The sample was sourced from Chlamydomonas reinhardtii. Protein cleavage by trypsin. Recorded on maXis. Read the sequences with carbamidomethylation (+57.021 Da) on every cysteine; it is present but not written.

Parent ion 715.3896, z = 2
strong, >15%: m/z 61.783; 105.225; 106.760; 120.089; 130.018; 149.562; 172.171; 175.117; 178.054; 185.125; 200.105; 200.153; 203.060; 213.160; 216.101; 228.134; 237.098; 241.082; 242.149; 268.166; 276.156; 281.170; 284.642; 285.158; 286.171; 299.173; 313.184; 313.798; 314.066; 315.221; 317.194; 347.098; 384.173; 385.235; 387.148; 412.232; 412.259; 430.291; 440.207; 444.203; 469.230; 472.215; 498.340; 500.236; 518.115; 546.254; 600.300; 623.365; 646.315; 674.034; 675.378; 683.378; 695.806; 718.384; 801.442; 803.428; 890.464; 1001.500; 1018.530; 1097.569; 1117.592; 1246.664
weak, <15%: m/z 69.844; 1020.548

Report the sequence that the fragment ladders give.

The precursor sits at m/z 715.3896 with charge 2+, so the neutral mass is 1428.765 Da.

y ladder as read from the C-terminus, with water plus a proton (19.018) as the base:
y1 175.117: +156.099 = R
y3 317.194: +142.077 = tentatively A + A
y(n) 675.378: +358.184 = an unread stretch
y(n) 803.428: +128.050 = Q
y(n) 890.464: +87.036 = S
y(n) 1018.530: +128.066 = Q
y(n) 1117.592: +99.062 = V
Delta mass, final y ion to intact peptide (MH+): 312.18 = an unread stretch

b ions: N-terminus first, starting mass one proton (1.007):
b2 185.125: +184.118 = possibly A + L/I
b3 242.149: +57.024 = G
b4 313.184: +71.035 = A
b5 412.259: +99.075 = V

Reading, N- to C-terminus: [gap 184.118]GAVQSQ[gap 358.184][gap 142.077]R (unresolved stretches are given as masses).

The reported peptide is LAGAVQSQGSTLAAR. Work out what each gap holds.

The gap of 184.118 is LA, calculated 184.121.
The gap of 358.184 is GSTL, calculated 358.185.
The gap of 142.077 is AA, calculated 142.074.
Its calculated mass is 1428.768 Da, and the precursor gives 1428.765.

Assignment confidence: 99%
Peak labels: {"175.117": "y1", "317.194": "y3", "675.378": "y7", "803.428": "y8", "890.464": "y9", "1018.530": "y10", "1117.592": "y11", "185.125": "b2", "242.149": "b3", "313.184": "b4", "412.259": "b5", "1001.500": "y10-NH3", "228.134": "internal GAV", "299.173": "internal AVQ"}